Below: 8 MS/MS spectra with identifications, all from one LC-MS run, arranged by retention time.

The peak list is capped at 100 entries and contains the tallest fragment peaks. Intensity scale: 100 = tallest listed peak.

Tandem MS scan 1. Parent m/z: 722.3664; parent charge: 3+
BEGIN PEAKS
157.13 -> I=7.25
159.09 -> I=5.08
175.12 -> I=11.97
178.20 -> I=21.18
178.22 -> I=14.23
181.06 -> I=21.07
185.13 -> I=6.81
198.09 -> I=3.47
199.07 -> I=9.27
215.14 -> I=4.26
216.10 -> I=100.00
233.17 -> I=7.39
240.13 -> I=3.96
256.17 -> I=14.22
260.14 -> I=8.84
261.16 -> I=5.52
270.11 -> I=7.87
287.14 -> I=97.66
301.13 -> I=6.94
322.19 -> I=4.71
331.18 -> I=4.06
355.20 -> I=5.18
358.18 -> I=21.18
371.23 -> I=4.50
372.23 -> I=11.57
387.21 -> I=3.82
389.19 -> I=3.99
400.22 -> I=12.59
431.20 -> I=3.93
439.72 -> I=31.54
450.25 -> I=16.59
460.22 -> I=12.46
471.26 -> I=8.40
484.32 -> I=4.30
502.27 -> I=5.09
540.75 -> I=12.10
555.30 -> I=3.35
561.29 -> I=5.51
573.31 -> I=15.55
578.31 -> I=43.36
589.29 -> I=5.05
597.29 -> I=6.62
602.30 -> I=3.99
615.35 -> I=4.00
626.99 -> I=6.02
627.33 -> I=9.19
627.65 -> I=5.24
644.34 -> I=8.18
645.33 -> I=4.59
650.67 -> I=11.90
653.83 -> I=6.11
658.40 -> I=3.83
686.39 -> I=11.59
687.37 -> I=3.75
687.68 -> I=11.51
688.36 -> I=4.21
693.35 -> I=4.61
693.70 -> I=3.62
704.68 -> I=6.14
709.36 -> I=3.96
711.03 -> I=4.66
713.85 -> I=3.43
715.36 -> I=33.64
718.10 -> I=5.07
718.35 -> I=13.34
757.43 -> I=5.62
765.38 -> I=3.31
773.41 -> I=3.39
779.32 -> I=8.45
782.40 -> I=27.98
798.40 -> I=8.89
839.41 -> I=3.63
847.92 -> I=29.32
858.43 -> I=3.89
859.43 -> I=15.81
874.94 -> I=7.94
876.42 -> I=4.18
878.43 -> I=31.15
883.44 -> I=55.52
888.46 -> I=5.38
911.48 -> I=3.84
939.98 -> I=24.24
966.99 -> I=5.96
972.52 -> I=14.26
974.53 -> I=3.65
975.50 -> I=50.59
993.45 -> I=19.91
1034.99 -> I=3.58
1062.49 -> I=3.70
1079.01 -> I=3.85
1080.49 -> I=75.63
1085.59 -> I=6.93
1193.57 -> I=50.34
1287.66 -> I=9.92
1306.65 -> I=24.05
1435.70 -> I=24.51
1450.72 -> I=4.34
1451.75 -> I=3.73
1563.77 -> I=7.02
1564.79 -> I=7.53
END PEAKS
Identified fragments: 175.12 -> y1 +R, 322.19 -> y2 +F, 450.25 -> y3 +Q, 578.31 -> y4 +Q, 715.36 -> y5 +H, 358.18 -> y5^2, 878.43 -> y6 +Y, 439.72 -> y6^2, 993.45 -> y7 +D, 1080.49 -> y8 +S, 540.75 -> y8^2, 1193.57 -> y9 +I, 597.29 -> y9^2, 1306.65 -> y10 +I, 653.83 -> y10^2, 1435.70 -> y11 +E, 718.35 -> y11^2, 782.40 -> y12^2 +K, 847.92 -> y13^2 +M, 883.44 -> y14^2 +A, 939.98 -> y15^2 +I, 626.99 -> y15^3, 975.50 -> y16^2 +A, 650.67 -> y16^3, 216.10 -> b2 +SQ, 287.14 -> b3 +A, 400.22 -> b4 +I, 471.26 -> b5 +A, 602.30 -> b6 +M, 859.43 -> b8 +KE, 972.52 -> b9 +I, 1287.66 -> b12 +ISD, 644.34 -> b12^2, 1450.72 -> b13 +Y, 858.43 -> b15^2 +HQ, 431.20 -> y6-NH3^2, 1062.49 -> y8-H2O, 709.36 -> y11-H2O^2, 839.41 -> y13-NH3^2, 874.94 -> y14-NH3^2, 966.99 -> y16-NH3^2, 198.09 -> b2-H2O, 199.07 -> b2-NH3, 270.11 -> b3-NH3, 372.23 -> a4, 157.13 -> internal-AI-CO, 185.13 -> internal-AI, 256.17 -> internal-AIA, 260.14 -> internal-MK, 301.13 -> internal-YH, 371.23 -> internal-KEI, 389.19 -> internal-MKE, 460.22 -> internal-AMKE, 484.32 -> internal-KEII, 502.27 -> internal-MKEI, 627.33 -> y15^3 iso1
Suggested sequence: SQAIAMKEIISDYHQQFR
Posterior probability: 99%

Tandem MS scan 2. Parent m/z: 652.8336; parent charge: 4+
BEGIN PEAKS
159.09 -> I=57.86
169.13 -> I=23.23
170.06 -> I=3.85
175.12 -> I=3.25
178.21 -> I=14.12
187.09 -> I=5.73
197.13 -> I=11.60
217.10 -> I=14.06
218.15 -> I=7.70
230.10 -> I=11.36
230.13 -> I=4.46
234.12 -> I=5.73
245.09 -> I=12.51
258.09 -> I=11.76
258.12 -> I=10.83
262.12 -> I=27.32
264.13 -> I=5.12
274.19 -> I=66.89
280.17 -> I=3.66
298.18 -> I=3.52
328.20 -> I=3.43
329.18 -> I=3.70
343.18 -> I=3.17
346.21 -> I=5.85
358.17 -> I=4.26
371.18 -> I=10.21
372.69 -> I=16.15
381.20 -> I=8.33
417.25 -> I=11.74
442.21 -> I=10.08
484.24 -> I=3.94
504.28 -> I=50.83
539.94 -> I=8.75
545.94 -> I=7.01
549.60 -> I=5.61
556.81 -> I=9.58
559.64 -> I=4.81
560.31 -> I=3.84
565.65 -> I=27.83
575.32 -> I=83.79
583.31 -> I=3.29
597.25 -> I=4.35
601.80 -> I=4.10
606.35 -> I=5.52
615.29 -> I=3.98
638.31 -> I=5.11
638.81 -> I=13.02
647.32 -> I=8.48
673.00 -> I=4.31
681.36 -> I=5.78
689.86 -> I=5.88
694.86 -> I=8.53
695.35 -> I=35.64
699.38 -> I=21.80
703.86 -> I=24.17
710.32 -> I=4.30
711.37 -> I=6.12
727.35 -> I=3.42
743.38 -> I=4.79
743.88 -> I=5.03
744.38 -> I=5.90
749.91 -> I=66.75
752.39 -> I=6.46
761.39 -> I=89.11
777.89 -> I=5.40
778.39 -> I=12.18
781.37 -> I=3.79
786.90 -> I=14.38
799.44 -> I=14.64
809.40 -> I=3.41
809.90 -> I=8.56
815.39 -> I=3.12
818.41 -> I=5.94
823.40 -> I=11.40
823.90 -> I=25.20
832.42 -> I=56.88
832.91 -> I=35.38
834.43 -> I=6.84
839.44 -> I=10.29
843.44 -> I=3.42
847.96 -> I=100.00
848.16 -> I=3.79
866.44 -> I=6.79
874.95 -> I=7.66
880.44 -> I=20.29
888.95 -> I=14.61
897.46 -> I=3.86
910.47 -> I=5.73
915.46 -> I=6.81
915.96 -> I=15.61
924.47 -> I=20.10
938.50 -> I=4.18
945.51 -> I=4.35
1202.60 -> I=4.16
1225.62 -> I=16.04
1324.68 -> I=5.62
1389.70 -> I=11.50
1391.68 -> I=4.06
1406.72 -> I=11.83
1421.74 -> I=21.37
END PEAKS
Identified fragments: 218.15 -> y2 +AK, 346.21 -> y3 +Q, 417.25 -> y4 +A, 504.28 -> y5 +S, 575.32 -> y6 +A, 761.39 -> y7 +W, 381.20 -> y7^2, 945.51 -> y9 +LA, 1202.60 -> y11 +PC[Carbamidomethyl], 601.80 -> y11^2, 711.37 -> y20^3, 727.35 -> b6, 897.46 -> b8 +AV, 647.32 -> b12^2, 1406.72 -> b13 +L, 703.86 -> b13^2, 752.39 -> b14^2 +P, 888.95 -> b16^2 +C[Carbamidomethyl]L, 924.47 -> b17^2 +A, 328.20 -> y3-H2O, 329.18 -> y3-NH3, 743.38 -> y7-H2O, 744.38 -> y7-NH3, 372.69 -> y7-NH3^2, 710.32 -> b6-NH3, 781.37 -> b7-NH3, 880.44 -> b8-NH3, 638.31 -> b12-H2O^2, 638.81 -> b12-NH3^2, 1389.70 -> b13-NH3, 694.86 -> b13-H2O^2, 695.35 -> b13-NH3^2, 743.88 -> b14-NH3^2, 823.40 -> b15-H2O^2, 823.90 -> b15-NH3^2, 915.46 -> b17-H2O^2, 915.96 -> b17-NH3^2, 264.13 -> a2, 230.10 -> internal-PC[Carbamidomethyl]-CO, 230.13 -> internal-AW-CO, 258.09 -> internal-PC[Carbamidomethyl], 258.12 -> internal-AW, 358.17 -> internal-ASAQ, 371.18 -> internal-LPC[Carbamidomethyl], 442.21 -> internal-PC[Carbamidomethyl]LA, 159.09 -> imm W
Suggested sequence: QYQGHLAVTTHGLPC[Carbamidomethyl]LAWASAQAK
Posterior probability: 99%

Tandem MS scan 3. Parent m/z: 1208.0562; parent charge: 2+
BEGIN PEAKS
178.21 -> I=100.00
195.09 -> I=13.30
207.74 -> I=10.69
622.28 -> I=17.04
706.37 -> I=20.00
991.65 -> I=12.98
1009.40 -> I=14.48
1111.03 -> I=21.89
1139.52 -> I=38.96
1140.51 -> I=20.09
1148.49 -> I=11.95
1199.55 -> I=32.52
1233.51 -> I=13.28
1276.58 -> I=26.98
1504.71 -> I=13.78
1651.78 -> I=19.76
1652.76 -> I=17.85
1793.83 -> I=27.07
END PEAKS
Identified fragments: 706.37 -> y6, 1276.58 -> y10, 1504.71 -> y12 +LD, 1651.78 -> y13 +F, 1793.83 -> y15 +AA, 1111.03 -> y19^2, 195.09 -> b2 +HG, 622.28 -> b6, 1139.52 -> b11, 1199.55 -> p-NH3^2
Suggested sequence: HGPAC[Carbamidomethyl]VAAFLDC[Carbamidomethyl]C[Carbamidomethyl]HLSETLTR
Posterior probability: 90%

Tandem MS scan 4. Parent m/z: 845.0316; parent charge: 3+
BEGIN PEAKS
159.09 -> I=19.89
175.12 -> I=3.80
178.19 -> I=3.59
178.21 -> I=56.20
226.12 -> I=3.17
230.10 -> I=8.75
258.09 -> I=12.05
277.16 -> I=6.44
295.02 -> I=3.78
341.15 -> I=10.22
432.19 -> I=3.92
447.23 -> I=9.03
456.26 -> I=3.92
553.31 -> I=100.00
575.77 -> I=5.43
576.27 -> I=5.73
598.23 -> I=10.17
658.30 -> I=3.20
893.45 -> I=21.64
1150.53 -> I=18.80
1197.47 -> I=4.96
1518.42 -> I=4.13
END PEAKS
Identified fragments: 175.12 -> y1 +R, 456.26 -> y4 +PPS, 553.31 -> y5 +P, 277.16 -> y5^2, 893.45 -> y8 +PQD, 447.23 -> y8^2, 1150.53 -> y10 +PC[Carbamidomethyl], 575.77 -> y10^2, 1197.47 -> b12, 226.12 -> internal-PQ, 230.10 -> internal-PC[Carbamidomethyl]-CO, 258.09 -> internal-PC[Carbamidomethyl], 341.15 -> internal-PQD, 598.23 -> internal-PC[Carbamidomethyl]PQD, 159.09 -> imm W, 576.27 -> y10^2 iso1
Suggested sequence: MSTGMDSLASTDWPC[Carbamidomethyl]PQDPPPSR
Posterior probability: 90%

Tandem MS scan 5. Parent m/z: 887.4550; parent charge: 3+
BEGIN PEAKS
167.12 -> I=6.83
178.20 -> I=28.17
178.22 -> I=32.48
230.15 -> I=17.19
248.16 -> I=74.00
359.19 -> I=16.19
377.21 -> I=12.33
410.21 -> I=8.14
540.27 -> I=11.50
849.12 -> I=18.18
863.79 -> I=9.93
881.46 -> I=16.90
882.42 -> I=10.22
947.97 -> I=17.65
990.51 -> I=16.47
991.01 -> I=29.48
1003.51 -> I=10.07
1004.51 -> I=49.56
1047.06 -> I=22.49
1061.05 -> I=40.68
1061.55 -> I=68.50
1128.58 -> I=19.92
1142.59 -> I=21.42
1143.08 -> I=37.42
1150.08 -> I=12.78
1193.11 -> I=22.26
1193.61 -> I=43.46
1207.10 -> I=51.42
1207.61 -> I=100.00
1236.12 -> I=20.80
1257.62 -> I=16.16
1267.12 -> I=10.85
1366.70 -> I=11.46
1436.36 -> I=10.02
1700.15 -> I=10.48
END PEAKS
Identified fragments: 248.16 -> y2 +TK, 377.21 -> y3 +E, 540.27 -> y4 +Y, 849.12 -> y21^3, 947.97 -> b16^2, 1004.51 -> b17^2 +L, 1061.05 -> b18^2 +I, 1142.59 -> b19^2 +Y, 1207.10 -> b20^2 +E, 1257.62 -> b21^2 +T, 230.15 -> y2-H2O, 359.19 -> y3-H2O, 881.46 -> p-H2O^3, 1061.55 -> b18^2 iso1, 1143.08 -> b19^2 iso1, 1207.61 -> b20^2 iso1
Suggested sequence: DGNTLTYYRRPWNVASLIYETK
Posterior probability: 90%

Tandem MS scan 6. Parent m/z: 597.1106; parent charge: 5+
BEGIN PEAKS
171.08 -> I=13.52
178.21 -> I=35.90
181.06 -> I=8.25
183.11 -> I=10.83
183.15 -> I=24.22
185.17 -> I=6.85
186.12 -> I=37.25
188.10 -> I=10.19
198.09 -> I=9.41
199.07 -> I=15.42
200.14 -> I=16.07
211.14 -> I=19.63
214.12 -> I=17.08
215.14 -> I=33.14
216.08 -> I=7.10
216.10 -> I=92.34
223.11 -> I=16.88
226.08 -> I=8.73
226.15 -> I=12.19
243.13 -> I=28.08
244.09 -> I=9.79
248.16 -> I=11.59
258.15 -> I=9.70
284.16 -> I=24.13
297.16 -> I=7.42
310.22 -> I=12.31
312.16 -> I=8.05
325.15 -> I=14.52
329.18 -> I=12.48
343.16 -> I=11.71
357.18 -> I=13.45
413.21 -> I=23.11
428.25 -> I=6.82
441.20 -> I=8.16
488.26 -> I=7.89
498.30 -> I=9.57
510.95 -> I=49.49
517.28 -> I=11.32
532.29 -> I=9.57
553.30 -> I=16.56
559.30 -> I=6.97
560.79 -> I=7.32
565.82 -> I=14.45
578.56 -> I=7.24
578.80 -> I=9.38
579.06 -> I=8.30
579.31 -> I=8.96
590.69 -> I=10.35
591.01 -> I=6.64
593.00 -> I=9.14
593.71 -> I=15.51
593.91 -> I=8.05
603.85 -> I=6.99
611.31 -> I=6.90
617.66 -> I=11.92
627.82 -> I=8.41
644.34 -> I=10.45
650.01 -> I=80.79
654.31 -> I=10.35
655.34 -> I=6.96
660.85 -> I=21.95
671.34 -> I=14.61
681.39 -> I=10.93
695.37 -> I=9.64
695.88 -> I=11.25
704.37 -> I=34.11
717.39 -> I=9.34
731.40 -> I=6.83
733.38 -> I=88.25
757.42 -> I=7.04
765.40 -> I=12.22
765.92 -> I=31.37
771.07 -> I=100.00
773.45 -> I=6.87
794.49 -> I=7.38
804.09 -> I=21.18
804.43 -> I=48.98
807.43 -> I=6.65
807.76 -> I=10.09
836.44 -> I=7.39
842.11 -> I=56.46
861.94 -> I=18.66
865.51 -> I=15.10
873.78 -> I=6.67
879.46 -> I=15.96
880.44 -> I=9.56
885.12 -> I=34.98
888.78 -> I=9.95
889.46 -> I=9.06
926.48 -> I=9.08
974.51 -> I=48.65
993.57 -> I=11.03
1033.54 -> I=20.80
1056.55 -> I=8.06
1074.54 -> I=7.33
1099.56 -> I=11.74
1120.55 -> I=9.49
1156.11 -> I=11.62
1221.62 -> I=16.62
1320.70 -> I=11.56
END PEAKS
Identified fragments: 248.16 -> y2 +TK, 553.30 -> y5 +GFT, 681.39 -> y6 +K, 794.49 -> y7 +L, 865.51 -> y8 +A, 993.57 -> y9 +Q, 565.82 -> y10^2 +H, 695.37 -> y12^2 +C[Carbamidomethyl]V, 804.43 -> y14^2 +FA, 861.94 -> y15^2 +D, 617.66 -> y16^3 +K, 974.51 -> y17^2 +P, 650.01 -> y17^3, 704.37 -> y18^3 +Y, 1099.56 -> y19^2 +S, 733.38 -> y19^3, 1156.11 -> y20^2 +L, 771.07 -> y20^3, 804.09 -> y21^3 +V, 842.11 -> y22^3 +N, 885.12 -> y23^3 +E, 216.10 -> b2 +TN, 329.18 -> b3 +L, 671.34 -> b6 +ENV, 198.09 -> b2-H2O, 199.07 -> b2-NH3, 312.16 -> b3-NH3, 441.20 -> b4-NH3, 654.31 -> b6-NH3, 188.10 -> a2, 593.71 -> p-NH3^5, 186.12 -> internal-KG, 214.12 -> internal-NV, 215.14 -> internal-LE-CO, 226.08 -> internal-EN-H2O, 226.15 -> internal-PK, 243.13 -> internal-LE, 244.09 -> internal-EN, 325.15 -> internal-ENV-H2O, 343.16 -> internal-ENV, 357.18 -> internal-NLE, 593.91 -> p-NH3^5 iso1, 695.88 -> y12^2 iso1
Suggested sequence: TNLENVLSYPKDFAC[Carbamidomethyl]VHQALKGFTTK
Posterior probability: 99%
Further peaks fit a co-eluting peptide: SGIPIVTSPYQIHFTK, 3+, precursor 596.66. Ions: 258.15 -> b3, 532.29 -> y4, 1033.54 -> y8, 1320.70 -> y11

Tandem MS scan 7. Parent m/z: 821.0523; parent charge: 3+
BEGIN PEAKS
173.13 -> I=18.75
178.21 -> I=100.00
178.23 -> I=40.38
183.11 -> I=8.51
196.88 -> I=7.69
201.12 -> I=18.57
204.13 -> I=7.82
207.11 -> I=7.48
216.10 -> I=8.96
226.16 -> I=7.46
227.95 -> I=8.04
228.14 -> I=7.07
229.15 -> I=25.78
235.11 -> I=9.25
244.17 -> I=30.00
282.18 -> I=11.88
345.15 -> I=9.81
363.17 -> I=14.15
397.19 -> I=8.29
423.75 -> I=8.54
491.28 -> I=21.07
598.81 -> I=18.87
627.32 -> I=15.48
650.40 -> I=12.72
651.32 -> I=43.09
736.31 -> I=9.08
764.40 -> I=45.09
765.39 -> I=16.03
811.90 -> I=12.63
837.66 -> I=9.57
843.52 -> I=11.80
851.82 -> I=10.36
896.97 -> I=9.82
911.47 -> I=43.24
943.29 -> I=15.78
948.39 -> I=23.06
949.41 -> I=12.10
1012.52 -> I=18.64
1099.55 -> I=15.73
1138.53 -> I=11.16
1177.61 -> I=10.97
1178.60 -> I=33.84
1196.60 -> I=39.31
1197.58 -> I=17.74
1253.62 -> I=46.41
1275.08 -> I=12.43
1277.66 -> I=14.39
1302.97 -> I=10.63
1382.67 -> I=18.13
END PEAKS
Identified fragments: 491.28 -> y5, 651.32 -> y6 +C[Carbamidomethyl], 764.40 -> y7 +L, 911.47 -> y8 +F, 1012.52 -> y9 +T, 1099.55 -> y10 +S, 1196.60 -> y11 +P, 598.81 -> y11^2, 1253.62 -> y12 +G, 627.32 -> y12^2, 1382.67 -> y13 +E, 201.12 -> b2 +VT, 1178.60 -> y11-H2O, 183.11 -> b2-H2O, 282.18 -> b3-H2O, 948.39 -> b10-H2O, 173.13 -> a2
Suggested sequence: VTVSC[Carbamidomethyl]SGGMSLEGPSTFLC[Carbamidomethyl]GSSLK
Posterior probability: 90%

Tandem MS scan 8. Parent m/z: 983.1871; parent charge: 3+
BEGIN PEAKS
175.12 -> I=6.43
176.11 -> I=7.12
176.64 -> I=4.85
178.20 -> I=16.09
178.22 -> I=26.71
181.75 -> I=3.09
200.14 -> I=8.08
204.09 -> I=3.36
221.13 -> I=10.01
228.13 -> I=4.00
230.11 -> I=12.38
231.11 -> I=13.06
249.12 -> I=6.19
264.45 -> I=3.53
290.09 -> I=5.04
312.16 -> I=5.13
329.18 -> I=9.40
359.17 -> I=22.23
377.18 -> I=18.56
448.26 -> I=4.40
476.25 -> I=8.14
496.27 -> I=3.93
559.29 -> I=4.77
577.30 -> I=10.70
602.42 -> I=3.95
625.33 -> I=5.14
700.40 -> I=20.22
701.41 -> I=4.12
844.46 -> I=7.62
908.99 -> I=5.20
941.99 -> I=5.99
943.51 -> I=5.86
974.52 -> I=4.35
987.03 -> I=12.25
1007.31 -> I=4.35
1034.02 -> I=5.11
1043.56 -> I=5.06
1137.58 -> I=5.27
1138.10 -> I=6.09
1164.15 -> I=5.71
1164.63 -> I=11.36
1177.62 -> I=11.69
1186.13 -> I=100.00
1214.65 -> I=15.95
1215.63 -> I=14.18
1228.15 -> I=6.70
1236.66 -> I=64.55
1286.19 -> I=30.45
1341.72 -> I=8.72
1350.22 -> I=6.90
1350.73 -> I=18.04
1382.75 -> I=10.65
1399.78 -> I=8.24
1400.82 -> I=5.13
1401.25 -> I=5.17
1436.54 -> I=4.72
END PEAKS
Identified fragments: 175.12 -> y1 +R, 1399.78 -> y12, 700.40 -> y12^2, 943.51 -> y16^2, 987.03 -> y17^2 +S, 1186.13 -> y21^2, 1236.66 -> y22^2 +T, 1286.19 -> y23^2 +V, 1350.22 -> y24^2 +Q, 249.12 -> b2 +FT, 377.18 -> b3 +Q, 476.25 -> b4 +V, 577.30 -> b5 +T, 1382.75 -> y12-NH3, 1177.62 -> y21-NH3^2, 1228.15 -> y22-NH3^2, 1341.72 -> y24-NH3^2, 231.11 -> b2-H2O, 359.17 -> b3-H2O, 559.29 -> b5-H2O, 221.13 -> a2, 448.26 -> a4, 200.14 -> internal-QV-CO, 228.13 -> internal-QV, 230.11 -> internal-TQ, 329.18 -> internal-TQV, 1350.73 -> y24^2 iso1
Suggested sequence: FTQVTPTSLSAQWTPPNVQLTGYRVR
Posterior probability: 90%

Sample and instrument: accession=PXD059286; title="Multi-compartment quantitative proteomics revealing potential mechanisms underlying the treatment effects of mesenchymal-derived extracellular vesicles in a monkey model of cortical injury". The biological source of the sample is Macaca mulatta. Aged female rhesus monkeys received a cortical injury to the hand area of primary motor cortex and were given intravenous vehicle (PBS) or mesenchymal stromal cell-derived extracellular vesicles; brain tissue, CSF and plasma proteomes were profiled over time. These runs are depleted plasma collected 14 days after injury, before the second infusion, from six monkeys. Cleaved with trypsin. The peptide ions were fragmented by HCD; the mass spectrometer was Orbitrap Fusion Lumos.